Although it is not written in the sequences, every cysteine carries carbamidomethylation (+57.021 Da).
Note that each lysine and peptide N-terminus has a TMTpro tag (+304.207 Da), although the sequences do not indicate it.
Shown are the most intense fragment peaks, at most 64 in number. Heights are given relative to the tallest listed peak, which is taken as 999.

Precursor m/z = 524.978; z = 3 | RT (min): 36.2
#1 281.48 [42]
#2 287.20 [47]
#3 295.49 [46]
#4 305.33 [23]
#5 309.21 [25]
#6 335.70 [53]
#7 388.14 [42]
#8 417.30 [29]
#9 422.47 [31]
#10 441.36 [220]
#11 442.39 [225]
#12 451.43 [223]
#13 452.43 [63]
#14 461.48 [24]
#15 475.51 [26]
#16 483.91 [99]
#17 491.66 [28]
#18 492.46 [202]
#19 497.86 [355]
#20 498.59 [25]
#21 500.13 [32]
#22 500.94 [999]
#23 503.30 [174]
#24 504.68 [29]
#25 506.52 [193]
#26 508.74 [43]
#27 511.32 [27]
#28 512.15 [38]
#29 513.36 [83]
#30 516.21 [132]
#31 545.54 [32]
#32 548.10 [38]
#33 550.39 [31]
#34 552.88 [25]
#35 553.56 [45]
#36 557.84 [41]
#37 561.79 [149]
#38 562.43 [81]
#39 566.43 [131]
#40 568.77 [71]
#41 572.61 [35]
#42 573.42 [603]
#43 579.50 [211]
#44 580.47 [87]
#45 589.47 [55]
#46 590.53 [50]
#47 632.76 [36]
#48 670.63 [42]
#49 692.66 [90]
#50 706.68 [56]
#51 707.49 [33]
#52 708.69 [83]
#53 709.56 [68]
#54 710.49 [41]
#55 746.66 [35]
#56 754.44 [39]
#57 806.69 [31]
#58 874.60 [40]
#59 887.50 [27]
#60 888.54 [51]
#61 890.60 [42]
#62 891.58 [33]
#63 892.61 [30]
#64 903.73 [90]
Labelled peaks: b5²⁺ (441.36); b1 (442.39); y1 (451.43); b6²⁺ (497.86); y6²⁺ (500.94); b7²⁺ (561.79); y7²⁺ (566.43); b2 (573.42); y2 (579.50); y2 iso1 (580.47); y3 (692.66); y4 (806.69); y5 (903.73)
Hits:
1. HMPPNLQK (near certain, 99%)
Molecular formula: C58[13C]14H119N15[15N]4O17S
Intensity explained: 56%
Bond coverage: 7 of 7

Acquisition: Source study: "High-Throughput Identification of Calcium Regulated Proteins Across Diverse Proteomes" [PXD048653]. The sample was taken from Homo sapiens. Sample details: strain: HEK293T; material: cell lysate, soluble fraction after heating; treatment: thermal gradient 42-62 °C (PISA). Digestion enzyme: trypsin. Instrument = Orbitrap Eclipse; fragmentation = CID. MS2 resolution: low (0.5 m/z tolerance).